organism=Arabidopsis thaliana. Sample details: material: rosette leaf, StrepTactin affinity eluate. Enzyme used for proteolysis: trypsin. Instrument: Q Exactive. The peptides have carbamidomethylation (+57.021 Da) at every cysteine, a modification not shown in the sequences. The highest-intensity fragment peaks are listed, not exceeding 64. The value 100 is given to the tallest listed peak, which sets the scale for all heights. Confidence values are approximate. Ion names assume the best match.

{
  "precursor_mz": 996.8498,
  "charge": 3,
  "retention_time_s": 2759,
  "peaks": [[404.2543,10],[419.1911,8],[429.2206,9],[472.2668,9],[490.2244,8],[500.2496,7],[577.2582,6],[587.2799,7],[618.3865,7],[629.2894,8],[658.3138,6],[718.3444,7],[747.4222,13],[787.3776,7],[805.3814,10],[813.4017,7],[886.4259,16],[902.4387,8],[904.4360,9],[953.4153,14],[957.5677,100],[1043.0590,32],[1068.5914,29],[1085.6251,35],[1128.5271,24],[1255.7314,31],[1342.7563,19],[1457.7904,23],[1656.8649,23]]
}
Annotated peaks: y4+ at 404.2543, y6+ at 618.3865, y7+ at 747.4222, y9+ at 957.5677, y10+ at 1085.6251, y12+ at 1255.7314, y13+ at 1342.7563, y16+ at 1656.8649, y20++ at 1043.0590, b4+ at 419.1911, b5+ at 490.2244, b7+ at 718.3444, b8+ at 805.3814, b9+ at 904.4360, y10-NH3+ at 1068.5914, b8-H2O+ at 787.3776, b9-H2O+ at 886.4259, internal PM[Oxidation]AL at 429.2206
Matches: {"AFAEALDSVPM[Oxidation]ALAENSGLQPIETLSAVK": "fairly high"}
Calculated monoisotopic mass: 2987.5162 Da
Precursor error: +3.8 ppm
Matched intensity: 76%
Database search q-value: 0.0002
Observed mass: 2987.528 Da